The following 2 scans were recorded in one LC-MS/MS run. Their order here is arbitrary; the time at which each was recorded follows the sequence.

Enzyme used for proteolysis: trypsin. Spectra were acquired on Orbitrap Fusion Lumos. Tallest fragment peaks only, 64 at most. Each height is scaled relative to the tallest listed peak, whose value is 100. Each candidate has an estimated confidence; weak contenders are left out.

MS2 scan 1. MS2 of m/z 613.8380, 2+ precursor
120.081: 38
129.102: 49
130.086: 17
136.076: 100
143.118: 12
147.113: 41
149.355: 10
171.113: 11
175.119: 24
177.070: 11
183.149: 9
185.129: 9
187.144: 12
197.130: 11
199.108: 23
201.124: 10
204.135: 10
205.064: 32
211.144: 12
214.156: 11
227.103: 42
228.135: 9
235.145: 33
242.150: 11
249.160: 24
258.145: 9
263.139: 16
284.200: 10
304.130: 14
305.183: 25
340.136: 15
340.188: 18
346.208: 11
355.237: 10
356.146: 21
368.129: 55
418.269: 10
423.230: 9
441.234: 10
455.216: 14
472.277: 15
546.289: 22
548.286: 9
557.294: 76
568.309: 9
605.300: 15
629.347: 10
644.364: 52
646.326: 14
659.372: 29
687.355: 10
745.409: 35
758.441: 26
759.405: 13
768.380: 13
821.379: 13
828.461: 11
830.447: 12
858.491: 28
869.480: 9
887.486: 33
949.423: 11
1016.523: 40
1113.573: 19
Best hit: LPEEVLAQ(+0.98)AQK, 95%
Fragment assignments:
120.081: 38 <unassigned>
129.102: 49 <y1-H2O>
130.086: 17 <y1-NH3>
136.076: 100 <unassigned>
143.118: 12 <unassigned>
147.113: 41 <y1>
149.355: 10 <unassigned>
171.113: 11 <unassigned>
175.119: 24 <unassigned>
177.070: 11 <unassigned>
183.149: 9 <a2>
185.129: 9 <unassigned>
187.144: 12 <unassigned>
197.130: 11 <unassigned>
199.108: 23 <unassigned>
201.124: 10 <unassigned>
204.135: 10 <unassigned>
205.064: 32 <unassigned>
211.144: 12 <b2>
214.156: 11 <unassigned>
227.103: 42 <unassigned>
228.135: 9 <unassigned>
235.145: 33 <unassigned>
242.150: 11 <unassigned>
249.160: 24 <unassigned>
258.145: 9 <y2-NH3>
263.139: 16 <unassigned>
284.200: 10 <int VLA>
304.130: 14 <unassigned>
305.183: 25 <unassigned>
340.136: 15 <unassigned>
340.188: 18 <b3>
346.208: 11 <y3>
355.237: 10 <unassigned>
356.146: 21 <int PEE>
368.129: 55 <unassigned>
418.269: 10 <unassigned>
423.230: 9 <unassigned>
441.234: 10 <unassigned>
455.216: 14 <int PEEV>
472.277: 15 <unassigned>
546.289: 22 <y5>
548.286: 9 <y10-H2O++>
557.294: 76 <y10++>
568.309: 9 <unassigned>
605.300: 15 <unassigned>
629.347: 10 <unassigned>
644.364: 52 <unassigned>
646.326: 14 <unassigned>
659.372: 29 <y6>
687.355: 10 <unassigned>
745.409: 35 <unassigned>
758.441: 26 <y7>
759.405: 13 <unassigned>
768.380: 13 <unassigned>
821.379: 13 <unassigned>
828.461: 11 <unassigned>
830.447: 12 <unassigned>
858.491: 28 <unassigned>
869.480: 9 <y8-H2O>
887.486: 33 <y8>
949.423: 11 <unassigned>
1016.523: 40 <y9>
1113.573: 19 <y10>
Retention time: 38.4 min

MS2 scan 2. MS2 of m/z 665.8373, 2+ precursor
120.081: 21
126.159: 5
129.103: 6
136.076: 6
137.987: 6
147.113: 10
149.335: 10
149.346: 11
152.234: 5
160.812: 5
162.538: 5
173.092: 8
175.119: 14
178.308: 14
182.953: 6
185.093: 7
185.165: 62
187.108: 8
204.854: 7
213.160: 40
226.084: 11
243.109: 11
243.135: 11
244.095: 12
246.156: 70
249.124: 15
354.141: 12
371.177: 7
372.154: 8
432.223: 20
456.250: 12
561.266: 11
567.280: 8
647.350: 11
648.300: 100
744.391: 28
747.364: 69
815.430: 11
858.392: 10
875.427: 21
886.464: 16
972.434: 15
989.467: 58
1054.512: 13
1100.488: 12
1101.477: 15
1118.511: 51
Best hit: VLENQVSEAN(+0.98)AR, 99%
Fragment assignments:
120.081: 21 <unassigned>
126.159: 5 <unassigned>
129.103: 6 <unassigned>
136.076: 6 <unassigned>
137.987: 6 <unassigned>
147.113: 10 <unassigned>
149.335: 10 <unassigned>
149.346: 11 <unassigned>
152.234: 5 <unassigned>
160.812: 5 <unassigned>
162.538: 5 <unassigned>
173.092: 8 <unassigned>
175.119: 14 <y1>
178.308: 14 <unassigned>
182.953: 6 <unassigned>
185.093: 7 <unassigned>
185.165: 62 <a2>
187.108: 8 <int VS>
204.854: 7 <unassigned>
213.160: 40 <b2>
226.084: 11 <int EN-H2O>
243.109: 11 <int NQ>
243.135: 11 <int LE>
244.095: 12 <int EN>
246.156: 70 <y2>
249.124: 15 <unassigned>
354.141: 12 <int ENQ-H2O>
371.177: 7 <unassigned>
372.154: 8 <int ENQ>
432.223: 20 <y4>
456.250: 12 <b4>
561.266: 11 <y5>
567.280: 8 <b5-NH3>
647.350: 11 <unassigned>
648.300: 100 <y6>
744.391: 28 <unassigned>
747.364: 69 <y7>
815.430: 11 <unassigned>
858.392: 10 <y8-NH3>
875.427: 21 <y8>
886.464: 16 <unassigned>
972.434: 15 <y9-NH3>
989.467: 58 <y9>
1054.512: 13 <unassigned>
1100.488: 12 <y10-H2O>
1101.477: 15 <y10-NH3>
1118.511: 51 <y10>
Retention time: 28.5 min